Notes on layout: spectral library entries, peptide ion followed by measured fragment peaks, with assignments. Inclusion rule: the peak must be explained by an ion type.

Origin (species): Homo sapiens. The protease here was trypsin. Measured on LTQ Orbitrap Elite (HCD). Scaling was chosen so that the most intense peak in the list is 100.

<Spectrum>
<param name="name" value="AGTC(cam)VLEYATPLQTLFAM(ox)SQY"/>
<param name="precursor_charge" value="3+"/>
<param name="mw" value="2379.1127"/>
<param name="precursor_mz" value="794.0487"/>
<moz>120.081 136.076 182.082 183.150 211.145 212.103 216.098 219.080 230.114 235.075 260.106 292.130 293.112 310.141 339.203 363.133 366.148 372.133 380.146 390.142 397.172 406.199 434.169 440.253 461.219 471.200 489.213 584.289 602.299 615.247 700.406 713.329 731.339 762.314 876.396 894.403 947.427 965.443 1048.478 1066.489</moz>
<i>46 100 77 41 33 20 58 25 21 16 13 31 40 18 88 21 33 11 33 12 20 12 13 36 16 19 28 22 22 13 16 29 41 13 24 32 18 28 44 27</i>
<ann>"immonium F" "immonium Y" "y1" "PL-CO internal" "PL internal" "b3-H2O" "SQ internal" "AM(ox) internal" "b3" "M(ox)S internal" "C(cam)V internal" "y2-H2O" "y2-NH3" "y2" "PLQ internal" "M(ox)SQ internal" "FAM(ox) internal" "b4-H2O" "y3-NH3" "b4" "y3" "LEY internal" "AM(ox)SQ internal" "TPLQ internal" "a5" "b5-H2O" "b5" "b6-H2O" "b6" "y5" "PLQTLF internal" "b7-H2O" "b7" "y6" "b8-H2O" "b8" "b9-H2O" "b9" "b10-H2O" "b10"</ann>
</Spectrum>
Estimated probability: 0.99

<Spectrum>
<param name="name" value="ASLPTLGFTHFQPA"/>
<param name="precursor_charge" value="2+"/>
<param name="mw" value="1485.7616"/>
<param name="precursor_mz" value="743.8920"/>
<moz>110.072 120.081 159.077 187.108 254.150 297.156 413.194 514.242 550.774 551.276 599.302 608.311 904.435 1017.524 1101.545 1118.554 1215.620</moz>
<i>6 31 8 100 17 6 7 6 7 13 8 6 10 6 7 8 13</i>
<ann>"immonium H" "immonium F" "b2" "y2" "b3-H2O" "y3-H2O" "HFQ internal" "THFQ internal" "y10-H2O++" "y10-NH3++" "y5" "y11++" "y8" "y9" "y10-NH3" "y10" "y11"</ann>
</Spectrum>
Estimated probability: 0.99

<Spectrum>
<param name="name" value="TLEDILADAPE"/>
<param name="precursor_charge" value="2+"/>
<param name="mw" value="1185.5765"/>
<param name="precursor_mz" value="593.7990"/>
<moz>187.145 215.140 227.103 245.114 316.150 358.162 441.196 459.208 554.275 572.298</moz>
<i>20 16 7 100 5 6 3 8 3 4</i>
<ann>"a2" "b2" "y2-H2O" "y2" "y3" "LED internal" "b4-H2O" "b4" "b5-H2O" "b5"</ann>
</Spectrum>
Estimated probability: 0.99